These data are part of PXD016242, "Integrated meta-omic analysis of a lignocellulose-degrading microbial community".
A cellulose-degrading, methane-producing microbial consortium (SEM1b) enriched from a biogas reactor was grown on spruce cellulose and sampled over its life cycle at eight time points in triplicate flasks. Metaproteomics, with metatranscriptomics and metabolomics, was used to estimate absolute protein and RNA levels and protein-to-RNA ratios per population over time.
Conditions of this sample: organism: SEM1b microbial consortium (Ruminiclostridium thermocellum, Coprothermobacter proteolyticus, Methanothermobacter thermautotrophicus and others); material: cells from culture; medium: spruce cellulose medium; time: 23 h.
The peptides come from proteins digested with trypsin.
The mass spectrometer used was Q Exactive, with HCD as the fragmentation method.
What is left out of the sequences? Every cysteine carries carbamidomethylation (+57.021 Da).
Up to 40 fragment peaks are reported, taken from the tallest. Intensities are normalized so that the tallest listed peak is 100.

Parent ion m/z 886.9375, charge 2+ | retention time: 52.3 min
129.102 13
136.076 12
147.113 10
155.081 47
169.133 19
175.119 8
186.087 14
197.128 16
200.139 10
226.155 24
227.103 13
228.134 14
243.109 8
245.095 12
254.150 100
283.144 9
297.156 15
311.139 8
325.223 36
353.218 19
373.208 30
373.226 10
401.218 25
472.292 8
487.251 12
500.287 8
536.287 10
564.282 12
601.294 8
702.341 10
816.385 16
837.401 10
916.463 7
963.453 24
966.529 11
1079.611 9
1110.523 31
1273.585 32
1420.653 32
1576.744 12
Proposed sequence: VPGVFYFFNTNNPEK, probability 0.99
Modified residues: none
Precursor mass error: +2.0 ppm
Explained intensity: 82%
Protein match: Amidohydrolase subfamily (COPRO5265_1347, B5YA51)
Position in protein: 336-350
Taxon: Coprothermobacter proteolyticus
Precursor neutral mass: 1771.860 Da
Order taken from the database: P13-E14
Peak assignments:
  129.102 y1-H2O+
  136.076 immonium Y
  147.113 y1+
  155.081 internal-PG
  169.133 a2+
  197.128 b2+
  226.155 a3+
  227.103 internal-PE
  254.150 b3+
  283.144 internal-FY-CO
  311.139 internal-FY
  325.223 a4+
  353.218 b4+
  373.208 y3+
  401.218 internal-PGVF
  472.292 a5+
  487.251 y4+
  500.287 b5+
  564.282 internal-PGVFY
  601.294 y5+
  702.341 y6+
  816.385 y7+
  837.401 y14++
  963.453 y8+
  1110.523 y9+
  1273.585 y10+
  1420.653 y11+
  1576.744 y13+